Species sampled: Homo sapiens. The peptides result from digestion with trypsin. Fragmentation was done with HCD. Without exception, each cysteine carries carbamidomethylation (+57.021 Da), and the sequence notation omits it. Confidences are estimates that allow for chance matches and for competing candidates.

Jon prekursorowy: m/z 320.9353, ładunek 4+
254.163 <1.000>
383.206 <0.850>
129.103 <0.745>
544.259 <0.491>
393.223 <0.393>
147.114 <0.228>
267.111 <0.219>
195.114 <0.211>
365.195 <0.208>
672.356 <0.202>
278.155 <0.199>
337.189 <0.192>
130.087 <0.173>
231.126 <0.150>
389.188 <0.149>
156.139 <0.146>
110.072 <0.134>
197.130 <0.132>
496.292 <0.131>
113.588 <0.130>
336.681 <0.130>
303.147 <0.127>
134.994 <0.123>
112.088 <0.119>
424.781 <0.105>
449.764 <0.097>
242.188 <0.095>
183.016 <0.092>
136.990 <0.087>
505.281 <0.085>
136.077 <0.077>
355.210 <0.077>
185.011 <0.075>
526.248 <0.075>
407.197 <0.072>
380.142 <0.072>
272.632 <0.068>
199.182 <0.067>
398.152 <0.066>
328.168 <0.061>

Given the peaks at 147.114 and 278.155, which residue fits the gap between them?
The step is 131.041; methionine (M) has residue mass 131.040 and matches it.

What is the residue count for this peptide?
It has 10 residues.

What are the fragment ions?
{"254.163": "b(2)", "383.206": "b(3)", "129.103": "y(1)-H2O", "544.259": "y(4)", "393.223": "y(6)^2", "147.114": "y(1)", "267.111": "int(HE)", "365.195": "b(3)-H2O", "672.356": "y(5)", "278.155": "y(2)", "130.087": "y(1)-NH3", "389.188": "y(3)-H2O", "110.072": "imm(H)", "496.292": "b(4)", "336.681": "y(5)^2", "112.088": "imm(R-NH3)", "449.764": "y(7)^2", "242.188": "int(LK)", "505.281": "y(8)-H2O^2", "355.210": "a(3)", "526.248": "y(4)-H2O", "407.197": "y(3)", "380.142": "int(HEM-H2O)", "272.632": "y(4)^2", "398.152": "int(HEM)", "328.168": "y(5)-NH3^2"}

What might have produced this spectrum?
1) RPEILKHEMK: 99%

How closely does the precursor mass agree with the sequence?
theoretical_mz=320.9340; error=+3.9 ppm.

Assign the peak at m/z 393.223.
Ion y(6)^2 is the peak at m/z 393.223: the last 6 residues (LKHEMK), charge 2+.